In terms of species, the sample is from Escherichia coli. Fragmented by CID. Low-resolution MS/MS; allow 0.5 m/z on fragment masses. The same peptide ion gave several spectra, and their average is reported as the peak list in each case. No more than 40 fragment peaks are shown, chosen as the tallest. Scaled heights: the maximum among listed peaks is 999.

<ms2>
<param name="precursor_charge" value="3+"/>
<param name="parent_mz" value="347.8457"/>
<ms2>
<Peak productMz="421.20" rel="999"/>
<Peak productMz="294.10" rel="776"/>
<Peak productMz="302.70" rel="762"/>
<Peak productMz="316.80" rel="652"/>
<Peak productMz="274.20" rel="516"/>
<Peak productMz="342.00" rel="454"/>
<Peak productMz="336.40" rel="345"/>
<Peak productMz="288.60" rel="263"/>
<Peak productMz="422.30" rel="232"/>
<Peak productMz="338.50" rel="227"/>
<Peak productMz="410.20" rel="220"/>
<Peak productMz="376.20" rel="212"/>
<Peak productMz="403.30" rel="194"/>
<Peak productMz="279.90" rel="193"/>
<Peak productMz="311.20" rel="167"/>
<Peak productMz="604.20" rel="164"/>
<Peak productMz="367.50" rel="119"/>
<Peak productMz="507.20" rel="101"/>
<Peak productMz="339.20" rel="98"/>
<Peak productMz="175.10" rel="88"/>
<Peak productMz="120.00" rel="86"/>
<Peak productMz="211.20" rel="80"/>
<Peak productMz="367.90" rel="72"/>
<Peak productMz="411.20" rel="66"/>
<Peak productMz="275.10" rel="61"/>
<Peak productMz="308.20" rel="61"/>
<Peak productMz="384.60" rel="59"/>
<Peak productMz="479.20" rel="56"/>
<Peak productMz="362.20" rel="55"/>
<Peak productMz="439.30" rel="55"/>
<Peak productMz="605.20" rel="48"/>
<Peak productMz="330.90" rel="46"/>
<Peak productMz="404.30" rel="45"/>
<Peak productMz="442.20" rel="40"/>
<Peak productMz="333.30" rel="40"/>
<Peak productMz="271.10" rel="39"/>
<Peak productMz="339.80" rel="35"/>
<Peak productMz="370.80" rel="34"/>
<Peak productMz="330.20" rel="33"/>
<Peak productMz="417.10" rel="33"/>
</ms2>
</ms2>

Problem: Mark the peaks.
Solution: 175.10 y1 +R, 274.20 y2 +V, 421.20 y3 +F, 211.20 y3^2+, 316.80 y5^2+ +PN, 442.20 y7^2+ +HN, 410.20 b4, 507.20 b5 +P, 311.20 b6^2+ +N, 384.60 b7^2+ +F, 403.30 y3-H2O, 604.20 b6-NH3, 342.00 prec-H2O^3+, 120.00 imm. F, 411.20 b4 isotope, 422.30 y3 isotope, 605.20 b6-NH3 isotope

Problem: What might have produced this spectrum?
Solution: GTHNPNFVR
How sure: secure
Could also be: nothing close

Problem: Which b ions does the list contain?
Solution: b4, b5, b6 and b7.

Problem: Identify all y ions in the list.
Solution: y1, y2, y3, y5 and y7.

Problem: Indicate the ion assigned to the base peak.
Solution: It is y3 at m/z 421.20: the last 3 residues (FVR), charge 1+.